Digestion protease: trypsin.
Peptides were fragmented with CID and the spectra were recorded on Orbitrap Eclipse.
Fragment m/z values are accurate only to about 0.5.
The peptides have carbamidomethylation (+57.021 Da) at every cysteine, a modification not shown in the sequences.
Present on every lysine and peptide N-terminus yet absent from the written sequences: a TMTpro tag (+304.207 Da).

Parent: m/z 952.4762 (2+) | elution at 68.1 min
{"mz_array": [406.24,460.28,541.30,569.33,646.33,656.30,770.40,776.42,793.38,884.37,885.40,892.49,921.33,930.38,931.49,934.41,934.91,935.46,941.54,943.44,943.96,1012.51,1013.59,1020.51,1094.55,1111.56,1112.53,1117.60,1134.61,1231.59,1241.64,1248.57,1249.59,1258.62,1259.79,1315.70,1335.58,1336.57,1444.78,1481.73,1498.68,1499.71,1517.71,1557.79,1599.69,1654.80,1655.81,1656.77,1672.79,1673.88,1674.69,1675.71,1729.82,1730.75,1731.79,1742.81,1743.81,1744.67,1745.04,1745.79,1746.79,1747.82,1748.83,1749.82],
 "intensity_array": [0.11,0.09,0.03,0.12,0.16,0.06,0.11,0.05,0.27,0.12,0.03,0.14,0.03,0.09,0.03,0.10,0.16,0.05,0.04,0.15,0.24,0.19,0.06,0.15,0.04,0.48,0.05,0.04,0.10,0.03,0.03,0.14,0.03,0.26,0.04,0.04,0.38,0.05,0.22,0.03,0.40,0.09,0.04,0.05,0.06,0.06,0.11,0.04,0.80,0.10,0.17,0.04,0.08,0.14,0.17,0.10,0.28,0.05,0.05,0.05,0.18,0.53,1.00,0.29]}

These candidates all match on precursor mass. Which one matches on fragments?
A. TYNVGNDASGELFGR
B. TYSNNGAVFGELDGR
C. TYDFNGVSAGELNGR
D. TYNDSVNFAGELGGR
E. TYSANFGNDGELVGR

Option B: TYSNNGAVFGELDGR. Matches among the b and y ions: 6 for A, 23 for B, 7 for C, 8 for D and 8 for E.

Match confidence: 99%
Peak labels: 460.28 is y4, 646.33 is y6, 793.38 is y7, 892.49 is y8, 1020.51 is y10, 1134.61 is y11, 1248.57 is y12, 1335.58 is y13, 1498.68 is y14, 406.24 is b1, 569.33 is b2, 656.30 is b3, 770.40 is b4, 884.37 is b5, 941.54 is b6, 1012.51 is b7, 1111.56 is b8, 1258.62 is b9, 1315.70 is b10, 1444.78 is b11, 1557.79 is b12, 1672.79 is b13, 1729.82 is b14, 776.42 is y7-NH3, 1117.60 is y11-NH3, 1231.59 is y12-NH3, 1481.73 is y14-NH3, 1094.55 is b8-NH3, 1241.64 is b9-NH3, 1654.80 is b13-H2O, 1655.81 is b13-NH3, 541.30 is a2, 943.44 is precursor-H2O 2+, 885.40 is b5 isotope, 1013.59 is b7 isotope, 1112.53 is b8 isotope, 1249.59 is y12 isotope, 1259.79 is b9 isotope, 1336.57 is y13 isotope, 1499.71 is y14 isotope, 1656.77 is b13-NH3 isotope, 1673.88 is b13 isotope